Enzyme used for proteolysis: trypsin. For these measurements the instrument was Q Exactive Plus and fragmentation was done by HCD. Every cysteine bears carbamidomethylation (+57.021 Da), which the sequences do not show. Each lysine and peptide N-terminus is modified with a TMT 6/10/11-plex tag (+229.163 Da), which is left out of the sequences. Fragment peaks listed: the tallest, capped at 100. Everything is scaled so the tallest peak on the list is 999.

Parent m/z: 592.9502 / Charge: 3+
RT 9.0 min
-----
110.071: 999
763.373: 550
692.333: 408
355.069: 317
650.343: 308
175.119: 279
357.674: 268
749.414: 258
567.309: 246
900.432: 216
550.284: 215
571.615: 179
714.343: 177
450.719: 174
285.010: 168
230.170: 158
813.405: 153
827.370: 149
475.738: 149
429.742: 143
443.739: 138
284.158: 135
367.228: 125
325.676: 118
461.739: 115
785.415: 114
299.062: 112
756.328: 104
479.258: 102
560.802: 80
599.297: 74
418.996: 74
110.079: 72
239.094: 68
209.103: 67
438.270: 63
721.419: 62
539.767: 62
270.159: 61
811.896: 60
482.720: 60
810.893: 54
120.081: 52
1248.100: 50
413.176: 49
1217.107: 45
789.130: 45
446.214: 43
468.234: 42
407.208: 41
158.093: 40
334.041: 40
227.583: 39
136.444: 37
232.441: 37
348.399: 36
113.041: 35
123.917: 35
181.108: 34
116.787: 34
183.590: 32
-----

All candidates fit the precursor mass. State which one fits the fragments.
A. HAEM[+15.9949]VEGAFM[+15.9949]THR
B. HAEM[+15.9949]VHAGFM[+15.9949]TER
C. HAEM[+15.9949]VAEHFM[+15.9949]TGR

The answer is HAEM[+15.9949]VHAGFM[+15.9949]TER, option B. Looking at matched b and y ions, we get 10 for A, 14 for B and 10 for C.

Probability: 0.99
Peak annotations: 175.119 y1; 756.328 y6; 827.370 y7; 482.720 y8²⁺; 367.228 b1; 438.270 b2; 567.309 b3; 284.158 b3²⁺; 714.343 b4; 357.674 b4²⁺; 813.405 b5; 407.208 b5²⁺; 475.738 b6²⁺; 539.767 b8²⁺; 158.093 y1-NH3; 692.333 y6-CH4SO; 763.373 y7-CH4SO; 900.432 y8-CH4SO; 450.719 y8-CH4SO²⁺; 650.343 b4-CH4SO; 749.414 b5-CH4SO; 785.415 a5; 571.615 prec-CH4SO³⁺; 110.071 imm. H; 120.081 imm. F; 230.170 whole tag